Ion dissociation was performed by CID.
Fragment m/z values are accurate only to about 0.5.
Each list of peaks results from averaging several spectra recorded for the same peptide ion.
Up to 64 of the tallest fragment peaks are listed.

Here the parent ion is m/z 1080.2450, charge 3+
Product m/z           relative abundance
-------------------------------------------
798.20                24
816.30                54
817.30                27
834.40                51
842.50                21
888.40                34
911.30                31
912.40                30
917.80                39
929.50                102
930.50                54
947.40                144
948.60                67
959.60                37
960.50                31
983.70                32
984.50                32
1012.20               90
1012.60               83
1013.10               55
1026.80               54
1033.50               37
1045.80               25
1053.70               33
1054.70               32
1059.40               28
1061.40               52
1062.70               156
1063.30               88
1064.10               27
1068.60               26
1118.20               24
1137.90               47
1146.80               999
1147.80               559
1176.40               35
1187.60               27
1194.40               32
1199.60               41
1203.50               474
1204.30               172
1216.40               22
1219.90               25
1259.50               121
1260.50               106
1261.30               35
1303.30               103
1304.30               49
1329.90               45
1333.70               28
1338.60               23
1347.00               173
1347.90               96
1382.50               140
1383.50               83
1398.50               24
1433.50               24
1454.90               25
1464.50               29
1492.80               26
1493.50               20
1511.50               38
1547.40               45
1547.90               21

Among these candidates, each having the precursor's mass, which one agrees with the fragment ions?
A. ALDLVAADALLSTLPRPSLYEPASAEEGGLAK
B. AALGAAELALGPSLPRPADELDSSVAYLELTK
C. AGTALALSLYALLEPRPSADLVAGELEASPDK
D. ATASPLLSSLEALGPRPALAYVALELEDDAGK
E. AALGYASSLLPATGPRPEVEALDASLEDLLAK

E
Matched ions (b and y): 6 for A, 2 for B, 6 for C, 2 for D and 21 for E.

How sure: 0.99
Assignments: 1146.80 = y22^2; 1203.50 = y23^2; 1347.00 = y26^2; 1062.70 = y20^2; 947.40 = b10; 1382.50 = y27^2; 1259.50 = y24^2; 1303.30 = y25^2; 929.50 = b10-H2O; 1012.20 = y19^2; 948.60 = b10 isotope; 930.50 = b10-H2O isotope; 834.40 = b9; 959.60 = y9; 888.40 = y8; 983.70 = y18^2; 1187.60 = y11